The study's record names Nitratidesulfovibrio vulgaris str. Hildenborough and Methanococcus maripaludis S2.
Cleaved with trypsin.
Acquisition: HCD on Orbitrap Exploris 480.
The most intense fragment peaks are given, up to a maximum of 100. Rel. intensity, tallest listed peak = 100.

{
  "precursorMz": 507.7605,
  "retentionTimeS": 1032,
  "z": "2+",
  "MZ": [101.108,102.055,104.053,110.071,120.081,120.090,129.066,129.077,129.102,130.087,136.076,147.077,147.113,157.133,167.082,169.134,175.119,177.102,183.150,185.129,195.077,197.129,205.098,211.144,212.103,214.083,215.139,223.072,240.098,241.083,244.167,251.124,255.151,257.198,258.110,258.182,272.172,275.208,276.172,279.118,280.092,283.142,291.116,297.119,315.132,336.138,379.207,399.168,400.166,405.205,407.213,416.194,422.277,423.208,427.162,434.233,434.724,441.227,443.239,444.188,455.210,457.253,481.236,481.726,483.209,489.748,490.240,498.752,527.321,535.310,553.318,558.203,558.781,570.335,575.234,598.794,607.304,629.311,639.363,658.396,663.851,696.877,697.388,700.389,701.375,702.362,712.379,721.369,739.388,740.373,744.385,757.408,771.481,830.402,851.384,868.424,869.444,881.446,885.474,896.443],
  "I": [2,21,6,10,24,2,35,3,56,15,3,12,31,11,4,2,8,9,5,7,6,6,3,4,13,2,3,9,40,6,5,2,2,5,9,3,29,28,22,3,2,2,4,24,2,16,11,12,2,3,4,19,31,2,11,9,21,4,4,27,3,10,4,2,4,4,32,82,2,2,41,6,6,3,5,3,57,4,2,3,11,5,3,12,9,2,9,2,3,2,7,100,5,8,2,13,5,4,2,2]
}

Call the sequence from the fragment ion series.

The precursor is at m/z 507.7605, its charge is 2+, and its neutral mass is 1013.506 Da.

In the y series, reading runs from the C-terminus and begins at water plus a proton (19.018):
y1 147.113: +128.095 = K
y2 275.208: +128.095 = K
y3 422.277: +147.069 = F
y4 553.318: +131.041 = M
y5 700.389: +147.071 = F
y6 757.408: +57.019 = G
y7 885.474: +128.066 = Q
What remains between the final y ion and the whole peptide (MH+)? 129.04 = E

Beginning at a proton (1.007), read the b ions from the N-terminus:
b2 258.110: +257.103 = a gap that fits A + W, or E + Q (order open)
b3 315.132: +57.022 = G

EQGFMFKK, calculated mass 1013.500 Da, is the peptide that was matched.

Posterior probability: 0.99
Matched peaks:
101.108,K immonium
102.055,a1
104.053,M immonium
120.081,F immonium
129.102,y1-H2O
130.087,y1-NH3
147.113,y1
177.102,int. GF-CO
205.098,int. GF
240.098,b2-H2O
241.083,b2-NH3
251.124,int. FM-CO
257.198,y2-H2O
258.110,b2
258.182,y2-NH3
275.208,y2
276.172,int. FK
279.118,int. FM
297.119,b3-H2O
315.132,b3
336.138,int. GFM
379.207,y6^2+
407.213,int. MFK
422.277,y3
434.724,y7-NH3^2+
443.239,y7^2+
444.188,b4-H2O
483.209,int. GFMF
498.752,prec-H2O^2+
535.310,y4-H2O
553.318,y4
575.234,b5-H2O
700.389,y5
740.373,y6-NH3
757.408,y6
851.384,b7-NH3
868.424,y7-NH3
885.474,y7